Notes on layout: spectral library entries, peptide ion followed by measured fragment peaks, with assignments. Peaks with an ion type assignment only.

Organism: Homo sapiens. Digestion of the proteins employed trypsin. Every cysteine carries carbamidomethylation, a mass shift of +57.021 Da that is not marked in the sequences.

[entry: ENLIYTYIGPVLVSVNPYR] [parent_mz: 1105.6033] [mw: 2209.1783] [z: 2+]
M/Z;INTENSITY;annotation
329.183;5;a3
339.169;5;b3-H2O
357.179;41;b3
435.237;19;y3
452.251;6;b4-H2O
470.259;23;b4
491.284;6;int(LIYT)
549.279;10;y4
615.305;5;b5-H2O
633.319;11;b5
648.348;9;y5
716.360;26;b6-H2O
717.353;10;b6-NH3
734.370;16;b6
735.381;31;y6
834.449;4;y7
879.426;15;b7-H2O
880.411;12;b7-NH3
897.438;22;b7
992.503;12;b8-H2O
993.493;4;b8-NH3
1010.516;21;b8
1049.541;12;b9-H2O
1067.535;12;b9
1143.654;23;y10
1200.677;100;y11
1263.682;6;b11
1313.756;40;y12
1475.810;5;b13
1476.822;7;y13
1477.827;11;y13 iso1
1577.850;5;y14
Estimated confidence: secure

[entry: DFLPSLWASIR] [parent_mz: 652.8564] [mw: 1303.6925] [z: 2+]
M/Z;INTENSITY;annotation
235.107;16;a2
263.103;18;b2
358.208;5;y3-NH3
465.264;32;y8²⁺
560.266;5;b5
632.350;56;y5
745.432;9;y6
832.471;24;y7
929.521;100;y8
1042.598;5;y9
Estimated confidence: secure

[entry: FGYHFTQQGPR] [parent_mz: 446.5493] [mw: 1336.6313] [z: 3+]
M/Z;INTENSITY;annotation
329.192;52;y3
358.151;24;int(GYH)
440.233;33;y4-NH3
457.252;100;y4
477.236;46;y8-NH3²⁺
485.748;20;y8²⁺
505.220;24;b4
568.286;52;y5-NH3
585.311;67;y5
587.275;27;y10-NH3²⁺
595.785;19;y10²⁺
668.350;17;y6-H2O
669.342;18;y6-NH3
686.364;56;y6
735.329;14;b6-H2O
753.329;17;b6
815.416;18;y7-H2O
816.406;20;y7-NH3
833.419;55;y7
834.425;58;y7 iso1
Estimated confidence: secure